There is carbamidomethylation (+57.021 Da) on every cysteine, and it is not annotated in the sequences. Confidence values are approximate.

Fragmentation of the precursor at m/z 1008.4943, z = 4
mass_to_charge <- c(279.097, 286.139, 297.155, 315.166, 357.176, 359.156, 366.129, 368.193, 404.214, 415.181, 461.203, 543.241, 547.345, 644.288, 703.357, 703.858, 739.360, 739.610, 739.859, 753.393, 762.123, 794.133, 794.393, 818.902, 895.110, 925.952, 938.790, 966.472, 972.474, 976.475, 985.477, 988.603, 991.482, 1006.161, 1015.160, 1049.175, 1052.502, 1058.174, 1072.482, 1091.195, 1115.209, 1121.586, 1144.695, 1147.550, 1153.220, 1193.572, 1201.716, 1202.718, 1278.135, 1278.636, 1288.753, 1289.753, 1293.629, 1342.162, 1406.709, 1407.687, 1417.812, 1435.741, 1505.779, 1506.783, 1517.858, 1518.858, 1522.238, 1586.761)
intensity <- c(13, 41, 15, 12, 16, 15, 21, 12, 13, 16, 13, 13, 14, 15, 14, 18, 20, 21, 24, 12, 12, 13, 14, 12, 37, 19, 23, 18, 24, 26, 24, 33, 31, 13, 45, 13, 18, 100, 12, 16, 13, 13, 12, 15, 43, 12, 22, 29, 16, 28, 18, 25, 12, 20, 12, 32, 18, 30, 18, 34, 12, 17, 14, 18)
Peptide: YDSLWAAAGHPHAVFNLTPHQLQQMTGAEVADVAAGSVA
Certainty: fairly confident, 90%
Elemental formula: C179H268N50O55S
Precursor error: +1.2 ppm
Matched intensity: 50%
Backbone bonds with an ion: 15 of 38
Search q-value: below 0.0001
Protein's organism: Cupriavidus necator
Precursor neutral mass: 4029.948 Da
Peak assignments:
| m/z | ion |
|---|---|
| 404.214 | y5 |
| 279.097 | b2 |
| 366.129 | b3 |
| 1072.482 | b10 |
| 925.952 | b17 2+ |
| 976.475 | b18 2+ |
| 1278.135 | b23 2+ |
| 1342.162 | b24 2+ |
| 895.110 | b24 3+ |
| 1407.687 | b25 2+ |
| 938.790 | b25 3+ |
| 972.474 | b26 3+ |
| 991.482 | b27 3+ |
| 1522.238 | b28 2+ |
| 1015.160 | b28 3+ |
| 1586.761 | b29 2+ |
| 1058.174 | b29 3+ |
| 1091.195 | b30 3+ |
| 1153.220 | b32 3+ |
| 315.166 | y4-H2O |
| 461.203 | b4-H2O |
| 286.139 | internal VAD |
| 357.176 | internal GAEV |
| 359.156 | internal TGAE |
| 415.181 | internal EVAD |
| 1278.636 | b23 2+ isotope |
Apparently also in the isolation window: GGVDGPVRPGDGEVLVTGASGGVGTVAISLLSK, charge 3, m/z 1007.88; its peaks: y5 547.345, y10 988.603, y12 1144.695, y13 1201.716, y14 1288.753, y17 1517.858

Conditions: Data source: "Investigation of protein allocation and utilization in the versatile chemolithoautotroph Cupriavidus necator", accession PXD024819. Sample: Cupriavidus necator H16. Sample details: strain: H16 (DSM 428); genome: GCA_000009285.2; material: whole cells; setting: chemostat steady state; medium: minimal medium, ammonium limitation (fructose carbon source); dilution rate: 0.25 per hour. Digest: trypsin. Fragment spectra were generated by HCD and measured on Q Exactive HF.